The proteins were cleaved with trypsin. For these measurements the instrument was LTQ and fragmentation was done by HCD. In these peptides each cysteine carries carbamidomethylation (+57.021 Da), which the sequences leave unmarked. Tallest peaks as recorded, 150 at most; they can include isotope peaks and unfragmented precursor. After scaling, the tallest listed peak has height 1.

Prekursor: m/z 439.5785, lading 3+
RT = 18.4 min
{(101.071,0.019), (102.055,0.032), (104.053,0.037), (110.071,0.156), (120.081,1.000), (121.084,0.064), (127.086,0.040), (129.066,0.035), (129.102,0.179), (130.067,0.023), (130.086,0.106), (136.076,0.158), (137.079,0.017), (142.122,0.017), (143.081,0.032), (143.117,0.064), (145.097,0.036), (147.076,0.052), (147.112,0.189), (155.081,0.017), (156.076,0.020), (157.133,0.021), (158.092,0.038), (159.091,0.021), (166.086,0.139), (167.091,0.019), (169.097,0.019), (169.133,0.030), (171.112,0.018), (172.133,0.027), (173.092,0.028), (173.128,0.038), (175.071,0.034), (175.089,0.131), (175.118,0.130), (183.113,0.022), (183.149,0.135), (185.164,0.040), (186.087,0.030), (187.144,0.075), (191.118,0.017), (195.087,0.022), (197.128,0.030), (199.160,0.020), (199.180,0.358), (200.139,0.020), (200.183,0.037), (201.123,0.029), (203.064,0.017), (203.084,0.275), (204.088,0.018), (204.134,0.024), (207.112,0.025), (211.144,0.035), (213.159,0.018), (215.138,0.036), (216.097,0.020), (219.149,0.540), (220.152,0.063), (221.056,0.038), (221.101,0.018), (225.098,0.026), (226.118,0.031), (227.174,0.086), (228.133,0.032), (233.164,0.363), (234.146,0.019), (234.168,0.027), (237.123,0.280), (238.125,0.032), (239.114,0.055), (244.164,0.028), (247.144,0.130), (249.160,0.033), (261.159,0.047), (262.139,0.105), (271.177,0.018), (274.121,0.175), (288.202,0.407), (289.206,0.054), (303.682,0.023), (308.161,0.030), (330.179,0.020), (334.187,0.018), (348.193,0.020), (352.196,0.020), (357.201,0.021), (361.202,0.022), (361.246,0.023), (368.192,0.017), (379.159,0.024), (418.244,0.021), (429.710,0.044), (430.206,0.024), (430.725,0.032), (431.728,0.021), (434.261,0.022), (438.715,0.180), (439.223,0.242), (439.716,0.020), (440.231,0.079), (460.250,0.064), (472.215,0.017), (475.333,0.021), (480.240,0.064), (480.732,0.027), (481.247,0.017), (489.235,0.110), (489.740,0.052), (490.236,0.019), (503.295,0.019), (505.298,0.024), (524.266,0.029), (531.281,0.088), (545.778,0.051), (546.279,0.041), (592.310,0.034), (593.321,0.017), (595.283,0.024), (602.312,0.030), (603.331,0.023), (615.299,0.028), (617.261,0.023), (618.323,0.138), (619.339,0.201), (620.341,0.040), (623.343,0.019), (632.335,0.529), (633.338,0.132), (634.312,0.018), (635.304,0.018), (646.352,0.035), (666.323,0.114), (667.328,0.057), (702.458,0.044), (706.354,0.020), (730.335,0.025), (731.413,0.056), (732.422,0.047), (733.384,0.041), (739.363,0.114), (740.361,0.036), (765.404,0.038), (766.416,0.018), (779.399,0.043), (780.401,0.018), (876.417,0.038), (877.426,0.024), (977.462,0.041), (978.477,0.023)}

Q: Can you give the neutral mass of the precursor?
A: 1315.714 Da, where the mass equals 3 times (m/z − 1.00728).

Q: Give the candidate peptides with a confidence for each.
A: LIITHSQYVDK
Match probability: 0.99

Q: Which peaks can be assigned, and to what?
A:
101.071	Imm-Q
110.071	Imm-H
129.102	y(1)-H2O
130.086	y(1)-NH3
136.076	Imm-Y
137.079	Imm-Y+i
147.112	y(1)
199.180	a(2)
200.183	a(2)+i
227.174	b(2)
262.139	y(2)
361.202	y(3)
429.710	y(7)-H2O^2
489.235	y(8)^2
489.740	y(8)^2+i
524.266	y(4)
545.778	y(9)^2
546.279	y(9)^2+i
593.321	y(10)-H2O^2
602.312	y(10)^2
634.312	y(5)-H2O
635.304	y(5)-NH3
739.363	y(6)
740.361	y(6)+i
876.417	y(7)
877.426	y(7)+i
977.462	y(8)
Further peaks fit a co-eluting peptide: FINASLSK (2+), giving y(2) 234.146, b(2) 261.159, y(4) 434.261, y(5) 505.298, y(6) 619.339, b(6) 646.352, y(7) 732.422, b(7) 733.384